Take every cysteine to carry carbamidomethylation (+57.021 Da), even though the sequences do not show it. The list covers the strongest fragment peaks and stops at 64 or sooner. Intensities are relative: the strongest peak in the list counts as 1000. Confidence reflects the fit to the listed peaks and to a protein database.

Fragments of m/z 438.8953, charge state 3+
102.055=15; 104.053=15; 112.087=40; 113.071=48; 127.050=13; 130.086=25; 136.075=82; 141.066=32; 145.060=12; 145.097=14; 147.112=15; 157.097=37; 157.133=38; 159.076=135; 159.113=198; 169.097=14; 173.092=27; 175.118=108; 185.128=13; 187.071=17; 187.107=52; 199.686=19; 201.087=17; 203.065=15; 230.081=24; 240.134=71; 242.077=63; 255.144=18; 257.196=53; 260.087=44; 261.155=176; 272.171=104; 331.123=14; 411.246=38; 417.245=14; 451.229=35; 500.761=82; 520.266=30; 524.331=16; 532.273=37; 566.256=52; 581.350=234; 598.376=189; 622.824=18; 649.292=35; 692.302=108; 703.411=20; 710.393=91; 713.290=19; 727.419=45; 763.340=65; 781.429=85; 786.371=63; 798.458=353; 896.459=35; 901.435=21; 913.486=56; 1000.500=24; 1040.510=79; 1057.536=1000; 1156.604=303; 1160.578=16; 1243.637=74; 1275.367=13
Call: ASVGSDAEGLRPR 99%
Mass error: -3.6 ppm; Share of listed intensity explained: 78%; Backbone bonds with an ion: 10 of 12; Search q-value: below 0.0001; Protein: dihydropyrimidinase (G4VES1); Organism: Schistosoma mansoni; Measured neutral mass: 1313.664 Da; Order taken from the database: G9-R11
Marked peaks: 102.055 (imm E), 112.087 (imm R-NH3), 127.050 (int GS-H2O), 141.066 (b2-H2O), 145.060 (int GS), 157.097 (int VG), 159.076 (b2), 159.113 (int SV-CO), 169.097 (int SV-H2O), 173.092 (int AE-CO), 175.118 (y1), 187.071 (int DA), 187.107 (int SV), 201.087 (int AE), 203.065 (int SD), 240.134 (b3-H2O), 242.077 (int GSD-H2O), 255.144 (y2-NH3), 260.087 (int GSD), 272.171 (y2), 331.123 (int GSDA), 411.246 (y3-NH3), 500.761 (y9++), 520.266 (y10-H2O++), 524.331 (y4-NH3), 581.350 (y5-NH3), 598.376 (y5), 710.393 (y6-NH3), 727.419 (y6), 781.429 (y7-NH3), 798.458 (y7), 896.459 (y8-NH3), 913.486 (y8), 1040.510 (y10-NH3), 1057.536 (y10), 1156.604 (y11), 1243.637 (y12)

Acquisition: In terms of species, the sample is from Schistosoma mansoni. Sample details: material: esophageal fragment of adult worm; time: adult, 45 days after mouse infection. The digesting enzyme was trypsin. Instrument of acquisition: Q Exactive HF.